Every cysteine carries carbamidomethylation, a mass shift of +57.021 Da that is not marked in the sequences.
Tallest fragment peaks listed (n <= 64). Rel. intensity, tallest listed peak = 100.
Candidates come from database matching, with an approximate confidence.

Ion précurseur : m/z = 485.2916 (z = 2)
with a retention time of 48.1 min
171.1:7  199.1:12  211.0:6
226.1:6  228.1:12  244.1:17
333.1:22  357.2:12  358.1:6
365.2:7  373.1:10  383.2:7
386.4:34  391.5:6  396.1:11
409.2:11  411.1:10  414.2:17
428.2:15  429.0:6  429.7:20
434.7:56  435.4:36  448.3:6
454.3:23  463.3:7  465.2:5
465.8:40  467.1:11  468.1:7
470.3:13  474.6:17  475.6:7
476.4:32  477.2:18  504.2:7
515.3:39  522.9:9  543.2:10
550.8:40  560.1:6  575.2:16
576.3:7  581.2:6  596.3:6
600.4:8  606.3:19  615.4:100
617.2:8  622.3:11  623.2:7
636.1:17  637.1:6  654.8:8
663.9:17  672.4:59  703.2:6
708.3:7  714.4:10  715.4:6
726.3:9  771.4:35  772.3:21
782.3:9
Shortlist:
- TPGPLFLPK	firm
Mods: none
Theoretical neutral mass: 968.5695 Da
Precursor error: -0.9 ppm
Share of listed intensity explained: 29%
Bonds covered: 7 of 8
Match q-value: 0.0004
Ion assignments:
171.1:7 [a(2)]  199.1:12 [b(2)]  211.0:6 [?]
226.1:6 [y(2)-H2O]  228.1:12 [a(3)]  244.1:17 [y(2)]
333.1:22 [?]  357.2:12 [y(3)]  358.1:6 [?]
365.2:7 [?]  373.1:10 [?]  383.2:7 [?]
386.4:34 [y(7)^2]  391.5:6 [?]  396.1:11 [?]
409.2:11 [?]  411.1:10 [?]  414.2:17 [?]
428.2:15 [?]  429.0:6 [?]  429.7:20 [?]
434.7:56 [y(8)^2]  435.4:36 [?]  448.3:6 [b(5)-H2O]
454.3:23 [?]  463.3:7 [?]  465.2:5 [?]
465.8:40 [?]  467.1:11 [?]  468.1:7 [?]
470.3:13 [?]  474.6:17 [?]  475.6:7 [?]
476.4:32 [prec-H2O^2]  477.2:18 [?]  504.2:7 [y(4)]
515.3:39 [?]  522.9:9 [?]  543.2:10 [?]
550.8:40 [?]  560.1:6 [?]  575.2:16 [?]
576.3:7 [?]  581.2:6 [?]  596.3:6 [?]
600.4:8 [y(5)-NH3]  606.3:19 [?]  615.4:100 [?]
617.2:8 [y(5)]  622.3:11 [?]  623.2:7 [?]
636.1:17 [?]  637.1:6 [?]  654.8:8 [?]
663.9:17 [?]  672.4:59 [?]  703.2:6 [?]
708.3:7 [b(7)-H2O]  714.4:10 [y(6)]  715.4:6 [y(6) M+1]
726.3:9 [b(7)]  771.4:35 [y(7)]  772.3:21 [y(7) M+1]
782.3:9 [?]

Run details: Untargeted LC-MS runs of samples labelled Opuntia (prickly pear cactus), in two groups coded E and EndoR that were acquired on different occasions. The digestion used trypsin. The fragments were produced by CID. Fragment tolerance: 0.5 m/z.